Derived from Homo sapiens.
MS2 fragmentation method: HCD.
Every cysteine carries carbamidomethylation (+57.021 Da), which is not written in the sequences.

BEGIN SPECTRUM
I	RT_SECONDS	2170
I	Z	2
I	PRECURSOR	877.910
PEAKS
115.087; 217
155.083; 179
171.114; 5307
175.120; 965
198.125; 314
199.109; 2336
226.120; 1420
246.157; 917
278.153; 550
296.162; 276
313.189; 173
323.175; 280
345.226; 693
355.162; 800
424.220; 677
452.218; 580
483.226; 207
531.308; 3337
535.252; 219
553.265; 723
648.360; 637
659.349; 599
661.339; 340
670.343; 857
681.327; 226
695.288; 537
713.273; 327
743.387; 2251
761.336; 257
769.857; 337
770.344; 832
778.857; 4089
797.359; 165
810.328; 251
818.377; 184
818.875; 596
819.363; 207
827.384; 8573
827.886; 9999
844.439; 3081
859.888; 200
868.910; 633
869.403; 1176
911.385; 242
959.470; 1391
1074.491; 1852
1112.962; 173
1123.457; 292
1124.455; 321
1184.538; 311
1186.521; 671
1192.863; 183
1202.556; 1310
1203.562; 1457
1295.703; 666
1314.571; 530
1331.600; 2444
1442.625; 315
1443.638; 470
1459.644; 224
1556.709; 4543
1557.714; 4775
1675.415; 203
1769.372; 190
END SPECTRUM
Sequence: TPPQEQDDTPDWVAR, 0.99
Calculated monoisotopic mass: 1753.7907 Da; Share of listed intensity explained: 91%; Bond coverage: 13 of 14; From protein: Amidophosphoribosyltransferase (PPAT, Q06203); Protein's organism: Homo sapiens; Observed mass: 1753.805 Da
What each peak is:
mz,ion
827.886,y14(2+) M+1
827.384,y14(2+)
171.114,a2
1557.714,y13 M+1
1556.709,y13
778.857,y13(2+)
531.308,y4
844.439,y7
1331.600,y11
199.109,b2
743.387,y6
1074.491,y9
1203.562,y10 M+1
226.120,PQ internal
959.470,y8
1202.556,y10
869.403,precursor-NH3(2+)
175.120,y1
246.157,y2
770.344,y13-NH3(2+)
355.162,PQE internal
553.265,b5
345.226,y3
424.220,b4
868.910,precursor-H2O(2+)
818.875,y14-NH3(2+)
452.218,PPQE internal
278.153,b3-H2O
1314.571,y11-NH3
1443.638,y12-NH3 M+1
769.857,y13-H2O(2+)
713.273,PQEQDD internal
1442.625,y12-NH3
198.125,PQ-CO internal
1184.538,y10-H2O
323.175,PPQ internal
296.162,b3
911.385,b8
681.327,b6
1459.644,y12
535.252,b5-H2O
483.226,PQEQ internal
818.377,y14-H2O(2+)